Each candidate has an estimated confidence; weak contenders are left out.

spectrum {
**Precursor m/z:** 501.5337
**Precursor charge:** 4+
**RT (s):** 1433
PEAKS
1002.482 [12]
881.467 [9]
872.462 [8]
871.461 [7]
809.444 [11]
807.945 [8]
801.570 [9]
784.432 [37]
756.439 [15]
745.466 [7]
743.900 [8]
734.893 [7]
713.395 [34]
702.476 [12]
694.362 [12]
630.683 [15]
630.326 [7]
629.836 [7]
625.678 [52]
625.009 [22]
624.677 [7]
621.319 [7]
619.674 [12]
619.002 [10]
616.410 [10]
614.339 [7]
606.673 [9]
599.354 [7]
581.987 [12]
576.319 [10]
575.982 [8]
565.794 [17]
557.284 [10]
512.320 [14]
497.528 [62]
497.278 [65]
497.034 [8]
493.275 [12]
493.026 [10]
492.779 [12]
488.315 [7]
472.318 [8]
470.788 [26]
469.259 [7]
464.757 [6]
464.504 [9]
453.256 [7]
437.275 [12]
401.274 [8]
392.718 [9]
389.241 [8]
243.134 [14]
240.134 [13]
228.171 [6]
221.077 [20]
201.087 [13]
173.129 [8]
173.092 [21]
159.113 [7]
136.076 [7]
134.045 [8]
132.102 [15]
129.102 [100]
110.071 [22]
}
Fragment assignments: 132.102 [y(1) +L], 389.241 [y(3) +KE], 488.315 [y(4) +V], 616.410 [y(5) +K], 437.275 [y(7)++ +KE], 809.444 [y(14)++], 606.673 [y(16)+++ +SL], 625.678 [y(17)+++ +G], 464.757 [b(9)++], 565.794 [b(11)++ +SD], 629.836 [b(12)++ +K], 694.362 [b(13)++ +E], 807.945 [b(15)++ +KV], 624.677 [b(17)+++ +KE], 243.134 [y(2)-H2O], 557.284 [b(11)-NH3++], 621.319 [b(12)-NH3++], 497.034 [precursor-H2O++++], 497.278 [precursor-NH3++++], 497.528 [precursor-NH3++++ isotope]
What it could be:
* KGSLVSREASDKEKVKEL (99%)
Mods: none
Molecular formula: C85H151N25O30
Precursor error: -0.1 ppm
From protein: Phosphatidylinositol 5-phosphate 4-kinase type-2 gamma (PIP4K2C, Q8TBX8)

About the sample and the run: Organisms in this study: Escherichia coli and Homo sapiens. Recorded for this sample: strain: A549; material: cells. No protease digestion was performed before the peptides were measured. Instrument = Orbitrap Exploris 480; fragmentation = HCD.